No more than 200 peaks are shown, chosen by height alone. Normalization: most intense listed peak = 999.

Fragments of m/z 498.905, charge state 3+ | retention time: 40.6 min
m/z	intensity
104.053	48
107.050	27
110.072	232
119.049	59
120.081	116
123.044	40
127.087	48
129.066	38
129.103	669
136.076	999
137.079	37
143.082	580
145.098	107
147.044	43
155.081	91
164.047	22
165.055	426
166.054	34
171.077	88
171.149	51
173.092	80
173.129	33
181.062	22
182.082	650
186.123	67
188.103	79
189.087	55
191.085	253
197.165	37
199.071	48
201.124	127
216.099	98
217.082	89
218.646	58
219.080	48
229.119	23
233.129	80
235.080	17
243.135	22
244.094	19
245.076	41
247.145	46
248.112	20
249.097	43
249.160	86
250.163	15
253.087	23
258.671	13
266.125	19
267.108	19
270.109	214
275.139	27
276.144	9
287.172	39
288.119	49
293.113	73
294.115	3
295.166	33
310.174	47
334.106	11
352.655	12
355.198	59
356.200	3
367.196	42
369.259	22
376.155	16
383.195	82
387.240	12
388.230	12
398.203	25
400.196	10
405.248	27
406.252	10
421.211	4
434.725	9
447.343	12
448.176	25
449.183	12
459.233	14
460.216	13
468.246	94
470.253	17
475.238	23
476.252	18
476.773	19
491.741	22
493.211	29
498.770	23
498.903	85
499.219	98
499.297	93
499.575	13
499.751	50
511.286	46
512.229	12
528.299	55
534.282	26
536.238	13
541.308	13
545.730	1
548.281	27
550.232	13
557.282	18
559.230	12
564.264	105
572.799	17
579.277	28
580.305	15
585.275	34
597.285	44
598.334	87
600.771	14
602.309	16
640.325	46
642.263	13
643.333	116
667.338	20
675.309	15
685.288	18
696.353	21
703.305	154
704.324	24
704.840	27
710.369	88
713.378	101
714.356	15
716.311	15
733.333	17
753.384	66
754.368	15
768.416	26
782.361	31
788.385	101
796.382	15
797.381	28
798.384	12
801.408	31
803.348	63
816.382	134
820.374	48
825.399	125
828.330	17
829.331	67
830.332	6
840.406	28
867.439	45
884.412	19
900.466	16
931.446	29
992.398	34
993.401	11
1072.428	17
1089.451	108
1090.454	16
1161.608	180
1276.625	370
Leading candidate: SMDQRGQKPGDLY
Probability: 99%
Modified residues: none
Monoisotopic mass: 1493.6933 Da
Protein: R3H domain-containing protein 2 (R3HDM2, Q9Y2K5)
Observed mass: 1493.693 Da
Residues the ladder does not order: S1-M2, Q4-Q7, P9-D11
Marked peaks: [(136.076, "immonium Y"), (182.082, "y1"), (1276.625, "y11"), (191.085, "a2"), (270.109, "PGD internal"), (1161.608, "y10"), (564.264, "y5"), (498.903, "parent+++"), (383.195, "PGDL internal"), (803.348, "b7"), (219.080, "b2"), (104.053, "immonium M"), (137.079, "immonium Y iso1"), (295.166, "y2"), (931.446, "b8"), (398.203, "KPGD internal"), (572.799, "y10-NH3++"), (600.771, "b11++"), (334.106, "b3"), (400.196, "DQR internal")]

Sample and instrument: The sample derives from Homo sapiens. Experimental condition: extract: MHC class I immunoprecipitated peptides. No protease was used to prepare these peptides. Recorded on orbitrap.